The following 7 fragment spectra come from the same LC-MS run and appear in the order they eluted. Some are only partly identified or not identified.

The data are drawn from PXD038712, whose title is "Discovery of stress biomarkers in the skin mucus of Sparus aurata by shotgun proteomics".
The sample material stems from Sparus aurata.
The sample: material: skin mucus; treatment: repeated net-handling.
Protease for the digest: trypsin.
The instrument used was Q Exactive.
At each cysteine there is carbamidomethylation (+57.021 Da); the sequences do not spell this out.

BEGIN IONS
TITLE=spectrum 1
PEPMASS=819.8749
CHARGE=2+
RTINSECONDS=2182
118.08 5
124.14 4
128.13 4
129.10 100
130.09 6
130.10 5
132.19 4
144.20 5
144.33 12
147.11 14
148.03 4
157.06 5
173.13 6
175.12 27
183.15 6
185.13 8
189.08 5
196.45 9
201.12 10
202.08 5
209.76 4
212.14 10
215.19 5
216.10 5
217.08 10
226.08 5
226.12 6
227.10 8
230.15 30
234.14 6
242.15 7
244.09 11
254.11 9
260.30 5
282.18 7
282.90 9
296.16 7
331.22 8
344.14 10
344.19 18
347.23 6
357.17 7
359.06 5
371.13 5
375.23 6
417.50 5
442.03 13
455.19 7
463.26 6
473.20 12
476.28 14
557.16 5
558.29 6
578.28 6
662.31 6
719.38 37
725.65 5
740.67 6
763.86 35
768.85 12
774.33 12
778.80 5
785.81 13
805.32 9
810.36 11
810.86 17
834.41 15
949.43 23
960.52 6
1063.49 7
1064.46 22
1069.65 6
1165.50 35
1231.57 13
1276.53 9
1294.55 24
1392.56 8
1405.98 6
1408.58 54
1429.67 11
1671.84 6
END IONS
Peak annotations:
ion	m/z
y1 +R	175.12
y3 +TV	375.23
y4 +T	476.28
y6 +GW	719.38
y7 +D	834.41
y8 +D	949.43
y9 +D	1064.46
y10 +T	1165.50
y11 +E	1294.55
y12 +N	1408.58
y13(2+) +K	768.85
b2 +TK	230.15
b3 +N	344.19
y11-18	1276.53
b2-18	212.14
precursor-18(2+)	810.36
precursor-17(2+)	810.86
Plausible peptides:
#1 TKNETDDDGWTTVR as its M+1 isotope [almost certain, 99%]
Modifications: none; Backbone bonds with an ion: 11 of 13; Organism: Sparus aurata; Residues the ladder does not order: G9-W10, T12-V13

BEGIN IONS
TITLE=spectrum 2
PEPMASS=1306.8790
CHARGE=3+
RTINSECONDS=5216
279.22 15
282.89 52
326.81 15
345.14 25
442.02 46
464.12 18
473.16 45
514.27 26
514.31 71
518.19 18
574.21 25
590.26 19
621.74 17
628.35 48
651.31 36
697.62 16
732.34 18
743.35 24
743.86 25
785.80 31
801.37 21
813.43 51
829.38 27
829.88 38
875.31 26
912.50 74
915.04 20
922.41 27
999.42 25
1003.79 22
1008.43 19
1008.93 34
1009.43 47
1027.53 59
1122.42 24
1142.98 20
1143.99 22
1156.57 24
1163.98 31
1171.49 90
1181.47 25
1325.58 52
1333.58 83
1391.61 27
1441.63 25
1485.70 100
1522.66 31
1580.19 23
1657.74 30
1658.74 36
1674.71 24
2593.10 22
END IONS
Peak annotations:
ion	m/z
y4	514.31
y5 +N	628.35
y7 +NA	813.43
y8 +V	912.50
y9 +D	1027.53
y10 +E	1156.57
y14	1485.70
y14(2+)	743.35
y16 +GN[Deamidated]	1657.74
y16(2+)	829.38
y18(2+) +AD	922.41
y20(2+) +GD	1008.43
y23(2+) +GPD	1142.98
y24(2+) +G	1171.49
y27(2+) +PNL	1333.58
y30(2+) +YTN	1522.66
y31(2+) +D	1580.19
b4	473.16
b5 +T	574.21
b7 +WD	875.31
y20-18(2+)	999.42
internal-QDT	345.14
internal-DTWD	518.19
y14(2+)+i	743.86
y16(2+)+i	829.88
y20(2+)+i	1008.93
y20(2+)+2i	1009.43
y16+i	1658.74
Plausible peptides:
#1 NDQDTWDYTNPNLGGPDGDADGN[Deamidated]GSNAEDVNANPNKR [highly likely, 90%]
Modifications: deamidation on N23; Mass error: -2.1 ppm; Backbone bonds with an ion: 17 of 36; Organism: Sparus aurata; Residues the ladder does not order: N1-D4, Y8-N10, P11-L13, G15-D17, G18-D19, A20-D21, G22-N23, G24-A27, N31-A32, P34-R37

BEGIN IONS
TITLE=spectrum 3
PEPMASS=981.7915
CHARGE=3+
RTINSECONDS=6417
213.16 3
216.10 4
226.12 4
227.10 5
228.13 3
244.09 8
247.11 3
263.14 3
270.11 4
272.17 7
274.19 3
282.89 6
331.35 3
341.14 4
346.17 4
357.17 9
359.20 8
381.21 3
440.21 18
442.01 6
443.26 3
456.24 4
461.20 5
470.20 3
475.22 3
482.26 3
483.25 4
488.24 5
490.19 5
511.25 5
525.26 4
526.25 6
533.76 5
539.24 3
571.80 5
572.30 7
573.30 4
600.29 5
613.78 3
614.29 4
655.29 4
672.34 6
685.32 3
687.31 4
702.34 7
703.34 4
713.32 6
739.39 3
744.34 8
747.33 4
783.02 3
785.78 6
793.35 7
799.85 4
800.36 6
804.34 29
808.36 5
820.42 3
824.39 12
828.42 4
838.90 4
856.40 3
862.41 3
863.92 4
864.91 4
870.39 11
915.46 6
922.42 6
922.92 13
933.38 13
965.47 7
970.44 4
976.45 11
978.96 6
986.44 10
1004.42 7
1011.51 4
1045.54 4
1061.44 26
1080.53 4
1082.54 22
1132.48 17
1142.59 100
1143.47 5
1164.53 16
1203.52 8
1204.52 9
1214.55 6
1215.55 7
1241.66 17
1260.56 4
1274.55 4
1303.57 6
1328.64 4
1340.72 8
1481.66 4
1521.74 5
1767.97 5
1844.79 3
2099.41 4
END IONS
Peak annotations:
ion	m/z
y2 +PR	272.17
y3 +S	359.20
y4 +E	488.24
y7 +GSD	747.33
y8 +G	804.34
y9 +E	933.38
y10 +A	1004.42
y11 +G	1061.44
y12 +A	1132.48
y13 +A	1203.52
y14 +A	1274.55
b2 +VL	213.16
b5 +PGD	482.26
b8 +LGS	739.39
b12	1011.51
b13 +A	1082.54
b18	1521.74
internal-LGG	228.13
internal-EGG	244.09
internal-PGD	270.11
internal-PGDLG	440.21
y13+i	1204.52
Plausible peptides:
#1 VLPGDLGSSGGAAPLGGDM[Oxidation]AAAGAEGGSDESPR as its M+1 isotope [almost certain, 98%]
Modifications: oxidation on M19; Backbone bonds with an ion: 17 of 32; Organism: Sparus aurata; Residues the ladder does not order: V1-L2, P3-D5, L6-S8, S9-A12, P14-D18, G27-D29, P32-R33

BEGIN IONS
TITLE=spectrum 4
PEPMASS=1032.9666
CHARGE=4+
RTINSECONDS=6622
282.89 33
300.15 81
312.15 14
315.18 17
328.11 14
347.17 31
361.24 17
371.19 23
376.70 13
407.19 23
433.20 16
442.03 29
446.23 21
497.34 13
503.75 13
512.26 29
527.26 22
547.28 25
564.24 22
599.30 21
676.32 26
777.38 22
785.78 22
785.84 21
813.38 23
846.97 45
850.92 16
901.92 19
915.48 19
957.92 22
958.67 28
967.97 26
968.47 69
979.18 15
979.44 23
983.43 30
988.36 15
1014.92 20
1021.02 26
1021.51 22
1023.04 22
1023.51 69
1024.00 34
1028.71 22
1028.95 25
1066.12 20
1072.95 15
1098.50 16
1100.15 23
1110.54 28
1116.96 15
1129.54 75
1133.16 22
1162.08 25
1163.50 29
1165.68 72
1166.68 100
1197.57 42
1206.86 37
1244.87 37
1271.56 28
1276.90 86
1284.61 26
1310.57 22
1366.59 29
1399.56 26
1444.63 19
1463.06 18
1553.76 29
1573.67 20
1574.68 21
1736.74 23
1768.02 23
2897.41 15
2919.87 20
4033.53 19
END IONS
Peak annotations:
ion	m/z
y3 +GDR	347.17
y4 +V	446.23
y5 +T	547.28
y6 +E	676.32
y7 +H	813.38
y7(2+)	407.19
y9 +PL	1023.51
y9(2+)	512.26
y10 +S	1110.54
y11 +S	1197.57
y11(2+)	599.30
y12 +S	1284.61
y13 +C	1444.63
y14 +E	1573.67
y15 +Y	1736.74
y17(2+) +EY	1014.92
y29(3+)	1066.12
y35(3+)	1276.90
y35(4+)	957.92
y36(3+) +T	1310.57
b3 +TPT	300.15
y9-17(2+)	503.75
y14+i	1574.68
Plausible peptides:
#1 TPTPDGYVTPRPDSALSAASDEYYECSSSPLHETVGDR as its M+1 isotope [highly likely, 90%]
Modifications: only the fixed ones; Backbone bonds with an ion: 16 of 37; Organism: Sparus aurata; Residues the ladder does not order: T1-P2, P4-T9, P10-D21, E22-Y23, P30-L31, G36-R38

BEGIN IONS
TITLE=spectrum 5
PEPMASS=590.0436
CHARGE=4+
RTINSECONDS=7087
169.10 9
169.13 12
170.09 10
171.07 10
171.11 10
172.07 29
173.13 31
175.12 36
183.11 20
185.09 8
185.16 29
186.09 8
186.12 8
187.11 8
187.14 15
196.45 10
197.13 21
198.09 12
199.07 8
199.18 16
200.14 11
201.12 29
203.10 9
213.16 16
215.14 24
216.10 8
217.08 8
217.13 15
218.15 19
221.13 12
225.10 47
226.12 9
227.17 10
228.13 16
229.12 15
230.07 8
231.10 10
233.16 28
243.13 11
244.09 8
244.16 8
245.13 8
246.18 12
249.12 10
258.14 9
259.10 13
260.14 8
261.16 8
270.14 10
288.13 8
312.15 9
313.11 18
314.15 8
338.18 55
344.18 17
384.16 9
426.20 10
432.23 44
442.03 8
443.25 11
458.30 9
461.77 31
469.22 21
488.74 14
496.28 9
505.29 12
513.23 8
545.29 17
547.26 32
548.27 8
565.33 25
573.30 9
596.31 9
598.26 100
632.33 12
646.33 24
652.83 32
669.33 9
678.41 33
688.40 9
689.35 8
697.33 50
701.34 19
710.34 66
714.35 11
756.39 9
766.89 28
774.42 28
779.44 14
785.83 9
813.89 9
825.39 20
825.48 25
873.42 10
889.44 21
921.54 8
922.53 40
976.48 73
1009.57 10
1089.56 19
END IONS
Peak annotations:
ion	m/z
y1 +R	175.12
y3 +WA	432.23
y4 +D	547.26
y5 +V	646.33
y6 +K	774.42
y7 +D	889.44
y8 +S	976.48
y8(2+)	488.74
y9 +I	1089.56
y9(2+)	545.29
y12(2+) +GGT	652.83
y13(2+) +N[Deamidated]	710.34
y14(2+) +L	766.89
b2 +SH	225.10
b3 +L	338.18
b4 +M	469.22
b5 +E	598.26
b6 +V	697.33
b7 +Q	825.39
y13-18(2+)	701.34
a6	669.33
internal-IS-28	173.13
internal-IS-18	183.11
internal-TI-28	187.14
internal-TI-18	197.13
internal-GGT-18	198.09
internal-VQ-28	200.14
internal-IS	201.12
internal-TI	215.14
internal-GGT	216.10
internal-VQ	228.13
internal-EV	229.12
internal-N[Deamidated]GG	230.07
Plausible peptides:
#1 SHLMEVQLN[Deamidated]GGTISDKVDWAR [almost certain, 99%]
Modifications: deamidation on N9; Mass error: -1.2 ppm; Backbone bonds with an ion: 16 of 20; Organism: Sparus aurata; Residues the ladder does not order: S1-H2, G10-T12, W19-A20

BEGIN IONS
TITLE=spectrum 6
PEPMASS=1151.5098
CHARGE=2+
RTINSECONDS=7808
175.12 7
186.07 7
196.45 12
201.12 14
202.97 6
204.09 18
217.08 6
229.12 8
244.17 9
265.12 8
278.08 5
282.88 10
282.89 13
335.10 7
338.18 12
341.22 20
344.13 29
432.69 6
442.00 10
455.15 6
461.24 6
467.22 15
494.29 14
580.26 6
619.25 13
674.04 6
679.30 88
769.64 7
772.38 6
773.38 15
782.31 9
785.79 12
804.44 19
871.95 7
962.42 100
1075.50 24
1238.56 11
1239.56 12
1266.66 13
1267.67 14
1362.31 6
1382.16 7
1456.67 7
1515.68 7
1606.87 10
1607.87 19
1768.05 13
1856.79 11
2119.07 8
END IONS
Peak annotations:
ion	m/z
y1 +R	175.12
y2 +Y	338.18
y3 +E	467.22
y5 +PD	679.30
y8 +PAD	962.42
y9 +L	1075.50
y10 +Y	1238.56
y15	1856.79
b2 +EV	229.12
a2	201.12
internal-SE	217.08
internal-PMD	344.13
internal-PMDFQ	619.25
internal-PMDFQY	782.31
y10+i	1239.56
Plausible peptides:
#1 EVSEPMDFQYLPADPDEYR as its M+1 isotope [almost certain, 99%]
Modifications: none; Backbone bonds with an ion: 9 of 18; Organism: Sparus aurata; Residues the ladder does not order: E1-V2, S3-E4, P5-Q9, P12-D14, P15-D16

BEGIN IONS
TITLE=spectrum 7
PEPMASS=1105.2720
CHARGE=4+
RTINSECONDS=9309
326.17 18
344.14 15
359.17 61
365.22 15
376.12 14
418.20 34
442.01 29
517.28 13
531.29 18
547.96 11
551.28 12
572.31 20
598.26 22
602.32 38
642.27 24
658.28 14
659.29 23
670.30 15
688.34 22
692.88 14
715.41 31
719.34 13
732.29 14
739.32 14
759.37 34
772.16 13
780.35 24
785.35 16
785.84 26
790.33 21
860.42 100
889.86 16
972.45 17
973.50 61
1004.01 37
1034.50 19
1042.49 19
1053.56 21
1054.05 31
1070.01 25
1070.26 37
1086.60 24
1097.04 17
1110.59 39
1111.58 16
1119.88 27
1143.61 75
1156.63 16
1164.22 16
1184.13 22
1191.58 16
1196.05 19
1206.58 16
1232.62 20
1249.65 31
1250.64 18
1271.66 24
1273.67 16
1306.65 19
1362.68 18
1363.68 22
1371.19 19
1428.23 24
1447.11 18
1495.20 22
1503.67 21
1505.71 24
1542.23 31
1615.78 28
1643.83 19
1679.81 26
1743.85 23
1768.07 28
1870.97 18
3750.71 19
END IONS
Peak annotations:
ion	m/z
y4	551.28
y5 +H	688.34
y6 +A	759.37
y7 +T	860.42
y8 +I	973.50
y9 +L	1086.60
y10 +G	1143.61
y10(2+)	572.31
y11 +Q	1271.66
y12(2+) +I	692.88
y16	1870.97
y18(2+) +VH	1054.05
y19(2+) +I	1110.59
y20(2+) +F	1184.13
y21(2+) +M	1249.65
y23(2+) +QD	1371.19
y29(3+)	1119.88
y30(2+) +E	1743.85
y31(3+) +M	1206.58
y23-17(2+)	1362.68
b6-17	598.26
internal-PFN	359.17
internal-MED	376.12
internal-PFNNW	659.29
Plausible peptides:
#1 AAPFNNWMEGAMEDLQDMFIVHN[Deamidated]IEEIQGLITAHEQFK [about even, 60%]